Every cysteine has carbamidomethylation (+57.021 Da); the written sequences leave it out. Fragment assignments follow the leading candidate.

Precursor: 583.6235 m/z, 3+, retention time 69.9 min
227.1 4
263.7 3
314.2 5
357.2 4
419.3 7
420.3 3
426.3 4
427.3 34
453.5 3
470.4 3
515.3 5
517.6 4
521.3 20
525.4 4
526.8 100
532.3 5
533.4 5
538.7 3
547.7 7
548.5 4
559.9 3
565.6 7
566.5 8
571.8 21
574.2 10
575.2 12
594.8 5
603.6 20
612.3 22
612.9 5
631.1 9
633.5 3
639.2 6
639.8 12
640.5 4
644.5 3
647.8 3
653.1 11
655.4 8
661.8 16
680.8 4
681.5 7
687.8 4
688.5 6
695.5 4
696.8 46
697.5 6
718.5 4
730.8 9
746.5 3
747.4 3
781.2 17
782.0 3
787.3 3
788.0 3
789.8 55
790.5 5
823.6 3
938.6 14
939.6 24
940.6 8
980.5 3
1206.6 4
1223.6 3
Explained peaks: 314.2 y2 +ER(+10.01); 427.3 y3 +I; 655.4 y5 +EV; 575.2 y9 2+; 639.8 y10 2+ +E; 696.8 y11 2+ +N; 789.8 y12 2+ +W; 357.2 b3 +GLW; 426.3 b7 2+; 980.5 b8 +E; 1223.6 b10 +NE; 612.3 b10 2+; 661.8 b11 2+ +V; 718.5 b12 2+ +I; 566.5 y9-H2O 2+; 631.1 y10-H2O 2+; 781.2 y12-H2O 2+; 603.6 b10-H2O 2+; 653.1 b11-H2O 2+; 526.8 y4 or y12 3+
Proposed peptide: GLWNEDK(+8.01)ENEVIER(+10.01) (very strong)
PTMs: a heavy SILAC label on K7 and a heavy SILAC label on R14 | Precursor error: -0.5 ppm | Explained intensity: 60% | Bond coverage: 10 of 13 | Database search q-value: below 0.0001 | Protein match: Pyruvate dehydrogenase E1 component subunit alpha (pdhA, P60089) | Residues: 309-322 | Species: Staphylococcus aureus | Neutral mass: 1747.849 Da | Stretches of unproven order: G1-L2, D6-K7, E13-R14

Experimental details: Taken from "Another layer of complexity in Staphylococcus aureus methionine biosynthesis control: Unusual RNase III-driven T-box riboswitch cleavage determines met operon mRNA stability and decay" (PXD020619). Source species: Staphylococcus aureus subsp. aureus str. Newman. The protease used was trypsin. Fragmentation technique: CID. The fragment scans are low resolution (about ±0.5 m/z).